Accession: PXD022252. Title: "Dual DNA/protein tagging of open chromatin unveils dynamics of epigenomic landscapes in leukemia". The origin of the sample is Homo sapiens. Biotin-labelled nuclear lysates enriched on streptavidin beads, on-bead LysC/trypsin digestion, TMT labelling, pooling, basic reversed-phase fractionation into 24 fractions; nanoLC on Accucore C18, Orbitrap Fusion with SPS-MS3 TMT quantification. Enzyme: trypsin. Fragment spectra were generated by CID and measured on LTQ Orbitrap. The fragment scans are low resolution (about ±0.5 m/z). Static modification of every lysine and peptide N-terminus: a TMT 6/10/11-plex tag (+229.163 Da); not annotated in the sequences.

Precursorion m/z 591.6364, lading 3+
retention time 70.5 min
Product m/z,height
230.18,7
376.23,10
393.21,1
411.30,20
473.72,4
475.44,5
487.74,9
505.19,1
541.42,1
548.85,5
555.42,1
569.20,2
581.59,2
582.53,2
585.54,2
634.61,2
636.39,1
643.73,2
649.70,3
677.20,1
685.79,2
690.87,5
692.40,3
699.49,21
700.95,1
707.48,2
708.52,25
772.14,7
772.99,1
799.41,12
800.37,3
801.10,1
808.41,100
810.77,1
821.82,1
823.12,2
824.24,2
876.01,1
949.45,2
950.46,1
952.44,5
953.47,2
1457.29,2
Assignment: none found
Measured neutral mass: 1771.887 Da